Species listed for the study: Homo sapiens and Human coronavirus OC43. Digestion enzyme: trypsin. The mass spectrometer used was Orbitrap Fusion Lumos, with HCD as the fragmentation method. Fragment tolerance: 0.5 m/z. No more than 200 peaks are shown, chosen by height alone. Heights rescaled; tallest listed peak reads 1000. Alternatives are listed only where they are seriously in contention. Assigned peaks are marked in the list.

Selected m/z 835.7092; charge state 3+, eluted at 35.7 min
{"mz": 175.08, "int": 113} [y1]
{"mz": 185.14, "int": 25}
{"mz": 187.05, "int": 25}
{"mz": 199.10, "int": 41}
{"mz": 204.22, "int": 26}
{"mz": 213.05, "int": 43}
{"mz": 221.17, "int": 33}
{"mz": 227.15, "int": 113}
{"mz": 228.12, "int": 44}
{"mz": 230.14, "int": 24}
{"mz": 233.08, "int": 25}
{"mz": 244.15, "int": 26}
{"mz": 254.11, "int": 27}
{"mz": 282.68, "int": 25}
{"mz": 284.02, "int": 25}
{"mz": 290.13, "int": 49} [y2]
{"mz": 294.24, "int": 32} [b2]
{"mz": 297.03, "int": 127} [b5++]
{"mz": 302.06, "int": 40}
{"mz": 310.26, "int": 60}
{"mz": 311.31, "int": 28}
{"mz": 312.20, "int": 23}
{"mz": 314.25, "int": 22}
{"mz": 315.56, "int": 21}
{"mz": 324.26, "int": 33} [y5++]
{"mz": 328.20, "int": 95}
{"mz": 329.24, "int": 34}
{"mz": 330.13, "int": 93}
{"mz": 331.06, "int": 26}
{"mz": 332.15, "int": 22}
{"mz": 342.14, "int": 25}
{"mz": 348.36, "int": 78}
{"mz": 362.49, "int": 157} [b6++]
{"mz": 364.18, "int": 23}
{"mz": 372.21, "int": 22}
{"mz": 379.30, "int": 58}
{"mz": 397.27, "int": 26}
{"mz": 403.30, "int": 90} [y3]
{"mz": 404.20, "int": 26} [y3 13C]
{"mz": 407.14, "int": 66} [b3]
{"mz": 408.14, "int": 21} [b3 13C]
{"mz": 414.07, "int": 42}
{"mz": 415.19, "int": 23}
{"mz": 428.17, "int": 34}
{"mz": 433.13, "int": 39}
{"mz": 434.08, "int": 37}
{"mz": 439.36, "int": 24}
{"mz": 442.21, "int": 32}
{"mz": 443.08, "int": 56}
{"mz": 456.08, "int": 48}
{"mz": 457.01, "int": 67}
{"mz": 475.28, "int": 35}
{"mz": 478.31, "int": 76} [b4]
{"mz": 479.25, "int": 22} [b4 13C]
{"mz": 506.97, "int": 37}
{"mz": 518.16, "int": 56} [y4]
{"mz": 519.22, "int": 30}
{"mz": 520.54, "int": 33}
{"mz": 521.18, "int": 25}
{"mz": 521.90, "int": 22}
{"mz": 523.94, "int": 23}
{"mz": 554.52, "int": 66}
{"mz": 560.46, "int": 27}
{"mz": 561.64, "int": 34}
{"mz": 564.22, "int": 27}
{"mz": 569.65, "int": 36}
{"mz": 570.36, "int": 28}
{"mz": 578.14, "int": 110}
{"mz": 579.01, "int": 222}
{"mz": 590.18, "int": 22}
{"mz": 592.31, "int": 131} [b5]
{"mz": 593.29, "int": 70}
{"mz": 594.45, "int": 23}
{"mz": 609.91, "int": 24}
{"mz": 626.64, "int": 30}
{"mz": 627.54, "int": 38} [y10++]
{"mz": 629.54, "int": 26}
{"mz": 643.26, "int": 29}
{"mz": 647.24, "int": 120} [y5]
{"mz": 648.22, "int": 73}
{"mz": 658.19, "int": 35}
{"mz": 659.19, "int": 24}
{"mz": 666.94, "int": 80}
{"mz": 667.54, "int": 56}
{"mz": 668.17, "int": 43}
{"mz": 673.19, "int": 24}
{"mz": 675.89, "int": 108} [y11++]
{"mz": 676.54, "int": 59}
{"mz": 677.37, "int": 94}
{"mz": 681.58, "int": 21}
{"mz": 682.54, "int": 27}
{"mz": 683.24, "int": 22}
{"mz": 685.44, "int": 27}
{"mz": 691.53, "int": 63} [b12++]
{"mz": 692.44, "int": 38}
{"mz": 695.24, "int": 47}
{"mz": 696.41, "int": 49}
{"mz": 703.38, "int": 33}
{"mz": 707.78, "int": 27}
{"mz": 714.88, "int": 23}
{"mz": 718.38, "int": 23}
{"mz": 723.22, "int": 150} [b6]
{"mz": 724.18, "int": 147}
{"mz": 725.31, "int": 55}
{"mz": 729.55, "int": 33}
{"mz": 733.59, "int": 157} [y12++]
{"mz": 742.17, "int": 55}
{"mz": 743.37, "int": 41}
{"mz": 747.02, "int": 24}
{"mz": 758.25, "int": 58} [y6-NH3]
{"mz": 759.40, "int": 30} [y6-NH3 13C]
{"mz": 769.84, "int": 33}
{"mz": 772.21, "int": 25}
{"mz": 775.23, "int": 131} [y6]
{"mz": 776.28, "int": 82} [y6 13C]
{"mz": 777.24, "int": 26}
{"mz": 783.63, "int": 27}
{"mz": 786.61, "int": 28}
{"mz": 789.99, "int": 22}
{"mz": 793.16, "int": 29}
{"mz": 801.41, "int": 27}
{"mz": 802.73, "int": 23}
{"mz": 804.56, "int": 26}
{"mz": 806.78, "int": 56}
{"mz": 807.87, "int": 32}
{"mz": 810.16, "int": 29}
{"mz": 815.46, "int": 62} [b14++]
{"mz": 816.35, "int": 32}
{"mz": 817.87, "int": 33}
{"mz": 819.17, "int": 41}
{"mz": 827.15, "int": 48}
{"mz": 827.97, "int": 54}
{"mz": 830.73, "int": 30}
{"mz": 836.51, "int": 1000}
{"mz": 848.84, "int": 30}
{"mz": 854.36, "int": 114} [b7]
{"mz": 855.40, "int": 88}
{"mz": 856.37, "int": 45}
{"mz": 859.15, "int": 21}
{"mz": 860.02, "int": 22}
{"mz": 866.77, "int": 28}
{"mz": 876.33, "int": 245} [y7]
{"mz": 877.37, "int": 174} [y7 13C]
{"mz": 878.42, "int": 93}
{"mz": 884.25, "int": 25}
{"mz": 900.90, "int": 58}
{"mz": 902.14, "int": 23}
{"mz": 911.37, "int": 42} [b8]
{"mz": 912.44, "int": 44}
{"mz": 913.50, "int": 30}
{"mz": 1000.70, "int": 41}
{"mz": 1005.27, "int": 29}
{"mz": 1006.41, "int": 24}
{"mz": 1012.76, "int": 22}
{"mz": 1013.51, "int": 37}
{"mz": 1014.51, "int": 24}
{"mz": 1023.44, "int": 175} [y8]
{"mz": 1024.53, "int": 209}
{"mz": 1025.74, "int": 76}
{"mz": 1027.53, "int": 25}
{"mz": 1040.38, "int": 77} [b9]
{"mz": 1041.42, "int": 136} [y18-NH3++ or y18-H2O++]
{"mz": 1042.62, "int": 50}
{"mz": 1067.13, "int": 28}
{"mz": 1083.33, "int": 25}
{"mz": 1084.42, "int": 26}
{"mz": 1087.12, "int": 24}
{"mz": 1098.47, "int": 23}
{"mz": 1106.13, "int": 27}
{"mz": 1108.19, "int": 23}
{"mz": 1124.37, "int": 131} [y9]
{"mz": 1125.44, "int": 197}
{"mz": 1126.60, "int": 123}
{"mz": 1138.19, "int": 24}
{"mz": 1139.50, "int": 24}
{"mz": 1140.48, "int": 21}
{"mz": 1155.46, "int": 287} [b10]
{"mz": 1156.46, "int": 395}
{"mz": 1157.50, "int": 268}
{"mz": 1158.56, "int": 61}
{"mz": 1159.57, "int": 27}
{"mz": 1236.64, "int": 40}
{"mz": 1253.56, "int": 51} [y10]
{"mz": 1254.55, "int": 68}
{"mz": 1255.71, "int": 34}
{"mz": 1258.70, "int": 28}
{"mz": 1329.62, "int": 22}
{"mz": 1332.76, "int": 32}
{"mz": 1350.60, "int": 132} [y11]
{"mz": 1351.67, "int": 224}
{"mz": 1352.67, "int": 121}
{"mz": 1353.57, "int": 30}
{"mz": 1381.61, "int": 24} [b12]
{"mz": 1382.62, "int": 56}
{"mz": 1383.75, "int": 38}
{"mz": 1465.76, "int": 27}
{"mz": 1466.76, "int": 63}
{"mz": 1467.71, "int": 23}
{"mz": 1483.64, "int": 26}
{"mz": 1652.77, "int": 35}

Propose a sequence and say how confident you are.
#1 RHLANMMGEDPETFTQEDIDR | high

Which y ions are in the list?
y1, y2, y3, y4, y5, y6, y7, y8, y9, y10, y11 and y12.